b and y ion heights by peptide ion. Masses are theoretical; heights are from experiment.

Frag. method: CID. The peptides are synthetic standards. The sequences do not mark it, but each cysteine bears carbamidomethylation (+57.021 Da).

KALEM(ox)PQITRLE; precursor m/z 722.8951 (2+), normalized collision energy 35
[417.246, 80] <y3>
[442.266, 80] <b4>
[518.293, 240] <y4>
[589.301, 80] <b5>
[592.826, 280] <b10²⁺>
[631.377, 80] <y5>
[649.368, 320] <b11²⁺>
[658.848, 80] <y11²⁺>
[856.489, 999] <y7>
[927.497, 80] <b8>
[1003.524, 320] <y8>
[1132.567, 120] <y9>
[1245.651, 120] <y10>
[1316.688, 120] <y11>

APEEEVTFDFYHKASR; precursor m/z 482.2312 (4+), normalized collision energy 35
[169.097, 20] <b2>
[298.140, 10] <b3>
[299.675, 30] <y5²⁺>
[303.496, 20] <y7³⁺>
[333.188, 20] <y3>
[341.838, 40] <y8³⁺>
[381.206, 30] <y6²⁺>
[390.861, 330] <y9³⁺>
[424.544, 490] <y10³⁺>
[427.182, 40] <b4>
[454.741, 200] <y7²⁺>
[457.567, 50] <y11³⁺>
[461.283, 30] <y4>
[500.581, 20] <y12³⁺>
[512.254, 280] <y8²⁺>
[531.912, 10] <b13³⁺>
[543.595, 10] <y13³⁺>
[555.591, 10] <b14³⁺>
[556.225, 210] <b5>
[584.602, 20] <b15³⁺>
[585.788, 999] <y9²⁺>
[586.609, 260] <y14³⁺>
[598.342, 20] <y5>
[618.960, 130] <y15³⁺>
[636.312, 779] <y10²⁺>
[655.293, 280] <b6>
[685.846, 30] <y11²⁺>
[750.367, 10] <y12²⁺>
[756.341, 90] <b7>

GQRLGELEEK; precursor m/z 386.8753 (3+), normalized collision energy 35
[147.113, 90] <y1>
[171.598, 50] <b3²⁺>
[186.087, 100] <b2>
[228.140, 20] <b4²⁺>
[256.651, 30] <b5²⁺>
[259.645, 260] <y4²⁺>
[276.155, 90] <y2>
[321.172, 170] <b6²⁺>
[324.166, 10] <y5²⁺>
[342.188, 90] <b3>
[352.677, 20] <y6²⁺>
[377.714, 519] <b7²⁺>
[405.198, 270] <y3>
[409.219, 30] <y7²⁺>
[442.235, 40] <b8²⁺>
[455.272, 50] <b4>
[487.269, 999] <y8²⁺>
[506.757, 60] <b9²⁺>
[512.294, 70] <b5>
[518.282, 370] <y4>
[641.337, 120] <b6>
[647.325, 50] <y5>
[704.346, 70] <y6>

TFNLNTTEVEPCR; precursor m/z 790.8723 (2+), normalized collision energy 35
[249.123, 10] <b2>
[335.150, 30] <y2>
[363.166, 50] <b3>
[432.202, 999] <y3>
[476.250, 80] <b4>
[496.229, 10] <y8²⁺>
[561.245, 719] <y4>
[590.293, 80] <b5>
[660.313, 340] <y5>
[666.814, 140] <y11²⁺>
[691.341, 80] <b6>
[740.348, 20] <y12²⁺>
[890.404, 260] <y7>
[921.431, 100] <b8>
[991.451, 210] <y8>
[1020.500, 240] <b9>
[1105.494, 360] <y9>
[1149.542, 529] <b10>
[1218.578, 110] <y10>
[1246.595, 10] <b11>
[1332.621, 100] <y11>
[1406.626, 30] <b12>

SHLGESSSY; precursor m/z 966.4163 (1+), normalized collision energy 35
[338.182, 390] <b3>
[356.145, 10] <y3>
[395.204, 120] <b4>
[443.177, 40] <y4>
[524.246, 819] <b5>
[572.220, 20] <y5>
[611.278, 639] <b6>
[629.241, 110] <y6>
[698.310, 440] <b7>
[742.325, 999] <y7>
[785.342, 669] <b8>
[879.384, 160] <y8>

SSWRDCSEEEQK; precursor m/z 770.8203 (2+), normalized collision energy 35
[275.171, 110] <y2>
[404.214, 70] <y3>
[440.174, 20] <b7²⁺>
[504.696, 20] <b8²⁺>
[517.252, 140] <b4>
[533.257, 200] <y4>
[569.217, 60] <b9²⁺>
[590.749, 30] <y9²⁺>
[632.279, 440] <b5>
[633.738, 180] <b10²⁺>
[662.299, 50] <y5>
[683.788, 130] <y10²⁺>
[697.768, 30] <b11²⁺>
[727.304, 40] <y11²⁺>
[749.331, 120] <y6>
[792.309, 130] <b6>
[879.341, 130] <b7>
[909.362, 300] <y7>
[1008.384, 639] <b8>
[1024.389, 140] <y8>
[1137.427, 649] <b9>
[1180.490, 20] <y9>
[1266.469, 999] <b10>
[1366.569, 40] <y10>
[1394.528, 450] <b11>

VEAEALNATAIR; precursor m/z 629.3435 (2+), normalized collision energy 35
[229.118, 260] <b2>
[288.203, 180] <y2>
[300.155, 150] <b3>
[359.240, 519] <y3>
[415.248, 20] <y8²⁺>
[429.198, 160] <b4>
[460.288, 529] <y4>
[500.235, 230] <b5>
[515.288, 340] <y10²⁺>
[531.325, 390] <y5>
[579.809, 80] <y11²⁺>
[613.319, 460] <b6>
[645.368, 999] <y6>
[727.362, 110] <b7>
[758.452, 749] <y7>
[798.399, 210] <b8>
[829.489, 639] <y8>
[899.447, 230] <b9>
[958.532, 270] <y9>
[970.484, 130] <b10>
[1029.569, 709] <y10>
[1083.568, 190] <b11>
[1158.611, 10] <y11>

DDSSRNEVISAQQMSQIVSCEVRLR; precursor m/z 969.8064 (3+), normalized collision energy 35
[543.373, 83] <y4>
[587.770, 83] <b11²⁺>
[673.864, 167] <y11²⁺>
[739.384, 83] <y12²⁺>
[803.414, 83] <y13²⁺>
[804.312, 333] <b7>
[867.443, 83] <y14²⁺>
[888.894, 83] <b16²⁺>
[902.961, 500] <y15²⁺>
[903.380, 583] <b8>
[919.478, 250] <y7>
[945.437, 83] <b17²⁺>
[946.477, 666] <y16²⁺>
[1003.020, 500] <y17²⁺>
[1016.464, 416] <b9>
[1018.546, 167] <y8>
[1052.554, 999] <y18²⁺>
[1103.496, 167] <b10>
[1117.075, 167] <y19²⁺>
[1174.533, 916] <b11>
[1302.592, 167] <b12>
[1310.608, 250] <b23²⁺>
[1367.150, 250] <b24²⁺>